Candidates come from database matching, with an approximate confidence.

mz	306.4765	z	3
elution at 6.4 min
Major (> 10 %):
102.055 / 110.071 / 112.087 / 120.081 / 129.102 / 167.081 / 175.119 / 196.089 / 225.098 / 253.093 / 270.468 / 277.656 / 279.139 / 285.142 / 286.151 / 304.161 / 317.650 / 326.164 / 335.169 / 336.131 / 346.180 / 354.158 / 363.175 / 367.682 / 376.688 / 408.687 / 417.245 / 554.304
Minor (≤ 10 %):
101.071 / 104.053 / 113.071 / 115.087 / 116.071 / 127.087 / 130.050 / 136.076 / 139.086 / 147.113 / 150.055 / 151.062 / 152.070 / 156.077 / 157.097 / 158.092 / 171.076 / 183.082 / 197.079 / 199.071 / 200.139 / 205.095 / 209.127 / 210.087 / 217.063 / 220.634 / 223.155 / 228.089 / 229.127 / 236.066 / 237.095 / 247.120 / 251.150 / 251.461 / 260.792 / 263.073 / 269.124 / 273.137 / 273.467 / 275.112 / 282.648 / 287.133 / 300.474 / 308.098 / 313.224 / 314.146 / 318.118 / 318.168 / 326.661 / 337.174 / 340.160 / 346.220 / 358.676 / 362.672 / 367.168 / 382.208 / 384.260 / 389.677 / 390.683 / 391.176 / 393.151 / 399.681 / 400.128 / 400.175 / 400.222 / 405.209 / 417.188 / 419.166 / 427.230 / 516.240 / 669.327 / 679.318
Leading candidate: TM[Oxidation]DHLER - confident, 99%
Elemental formula: C36H60N12O14S; Mass error: +0.4 ppm; Intensity explained: 56%; Bond coverage: 6 of 6; Precursor neutral mass: 916.408 Da; Residues whose order the peaks leave open: none
Marked peaks: 102.055 is immonium E, 104.053 is immonium M, 110.071 is immonium H, 112.087 is immonium R-NH3, 158.092 is y1-NH3, 175.119 is y1, 209.127 is y3^2, 223.155 is int. HL-CO, 225.098 is int. DH-CO, 251.150 is int. HL, 253.093 is int. DH, 277.656 is y4^2, 285.142 is p-CH4SO^3, 286.151 is y2-H2O, 287.133 is y2-NH3, 300.474 is p-H2O^3, 304.161 is y2, 326.164 is y5-H2O^2, 335.169 is y5^2, 376.688 is y6-CH4SO^2, 399.681 is y6-H2O^2, 400.128 is int. M[Oxidation]DH, 400.175 is y6-NH3^2, 400.222 is y3-NH3, 408.687 is y6^2, 417.245 is y3, 554.304 is y4, 669.327 is y5

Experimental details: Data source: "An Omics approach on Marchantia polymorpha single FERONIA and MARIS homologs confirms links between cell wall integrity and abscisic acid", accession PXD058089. organism=Marchantia polymorpha. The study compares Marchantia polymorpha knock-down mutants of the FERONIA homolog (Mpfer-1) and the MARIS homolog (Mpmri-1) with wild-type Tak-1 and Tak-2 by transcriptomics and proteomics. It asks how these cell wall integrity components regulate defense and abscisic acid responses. Conditions of this sample: run type: fraction series; material: thallus with rhizoids; pooled conditions: Tak-1, Tak-2, Mpfer-1, Mpmri-1; extract: strong cation exchange fractionation; fraction: SCX fraction 8. Enzyme: trypsin. Mass spectrometer Q Exactive Plus, fragmentation HCD.